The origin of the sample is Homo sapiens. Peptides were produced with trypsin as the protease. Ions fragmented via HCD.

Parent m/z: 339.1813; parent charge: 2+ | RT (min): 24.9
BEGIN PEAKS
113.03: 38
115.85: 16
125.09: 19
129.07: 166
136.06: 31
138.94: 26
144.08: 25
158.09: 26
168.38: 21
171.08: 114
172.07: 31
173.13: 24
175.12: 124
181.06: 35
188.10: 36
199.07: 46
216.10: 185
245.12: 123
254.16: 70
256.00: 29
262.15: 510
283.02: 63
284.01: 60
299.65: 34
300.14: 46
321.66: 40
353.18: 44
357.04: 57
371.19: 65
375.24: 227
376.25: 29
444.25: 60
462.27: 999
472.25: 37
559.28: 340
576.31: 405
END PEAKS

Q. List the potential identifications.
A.
1. TNSLSR (very high, 98%)

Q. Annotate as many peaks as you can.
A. y1 (175.12), y2 (262.15), y3 (375.24), y4 (462.27), y5 (576.31), b2 (216.10), y1-17 (158.09), y2-17 (245.12), y4-18 (444.25), y5-17 (559.28), b2-17 (199.07), a2 (188.10)

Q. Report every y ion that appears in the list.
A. y1, y2, y3, y4 and y5.

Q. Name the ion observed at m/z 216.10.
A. The ion b2 gives the peak at m/z 216.10; it corresponds to the first 2 residues (TN), charge 1+.